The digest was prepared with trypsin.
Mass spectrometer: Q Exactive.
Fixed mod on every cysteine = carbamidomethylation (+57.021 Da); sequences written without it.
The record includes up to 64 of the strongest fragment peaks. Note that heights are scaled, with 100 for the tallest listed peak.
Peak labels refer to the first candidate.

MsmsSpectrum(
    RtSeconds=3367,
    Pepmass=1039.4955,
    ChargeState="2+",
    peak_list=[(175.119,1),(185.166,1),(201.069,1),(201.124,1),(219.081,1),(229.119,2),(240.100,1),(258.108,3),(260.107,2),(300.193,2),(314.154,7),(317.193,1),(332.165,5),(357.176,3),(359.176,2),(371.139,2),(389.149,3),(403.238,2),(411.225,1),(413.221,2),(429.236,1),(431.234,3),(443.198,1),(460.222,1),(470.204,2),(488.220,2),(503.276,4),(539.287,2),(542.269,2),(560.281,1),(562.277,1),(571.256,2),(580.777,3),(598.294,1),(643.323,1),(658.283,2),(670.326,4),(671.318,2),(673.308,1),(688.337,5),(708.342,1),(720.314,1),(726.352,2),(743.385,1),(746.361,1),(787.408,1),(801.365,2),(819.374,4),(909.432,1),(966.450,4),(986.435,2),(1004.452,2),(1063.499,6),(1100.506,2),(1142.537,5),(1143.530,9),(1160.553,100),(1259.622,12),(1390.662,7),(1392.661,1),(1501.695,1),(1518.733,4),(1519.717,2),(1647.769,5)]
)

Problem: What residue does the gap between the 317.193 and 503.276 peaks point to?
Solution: Delta = 186.083; match: tryptophan (W) (residue mass 186.079).

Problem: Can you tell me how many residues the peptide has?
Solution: Residues: 18.

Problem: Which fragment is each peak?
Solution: 175.119 is y1 +R; 317.193 is y3 +AA; 503.276 is y4 +W; 746.361 is y6 +NE; 909.432 is y7 +Y; 966.450 is y8 +G; 1063.499 is y9 +P; 1160.553 is y10 +P; 580.777 is y10(2+); 1259.622 is y11 +V; 1390.662 is y12 +M; 1518.733 is y13 +Q; 1647.769 is y14 +E; 219.081 is b2 +MS; 332.165 is b3 +L; 431.234 is b4 +V; 560.281 is b5 +E; 688.337 is b6 +Q; 819.374 is b7 +M; 1142.537 is y10-18; 1143.530 is y10-17; 1501.695 is y13-17; 201.069 is b2-18; 314.154 is b3-18; 413.221 is b4-18; 542.269 is b5-18; 670.326 is b6-18; 671.318 is b6-17; 801.365 is b7-18; 403.238 is a4; 201.124 is internal SL; 229.119 is internal VE; 240.100 is internal EQ-18; 258.108 is internal EQ; 260.107 is internal QM; 300.193 is internal SLV; 357.176 is internal VEQ; 359.176 is internal QMV; 371.139 is internal EQM-18; 389.149 is internal EQM; 429.236 is internal SLVE; 488.220 is internal VEQM; 658.283 is internal PPGYNE

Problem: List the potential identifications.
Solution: MSLVEQMVPPGYNEWAAR
Assignment confidence: 0.99

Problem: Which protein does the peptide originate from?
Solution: NADH-ubiquinone oxidoreductase 29.9 kDa subunit (FUG_LOCUS511940, A0A2H3H8F2, Gibberella zeae), residues 65 to 82.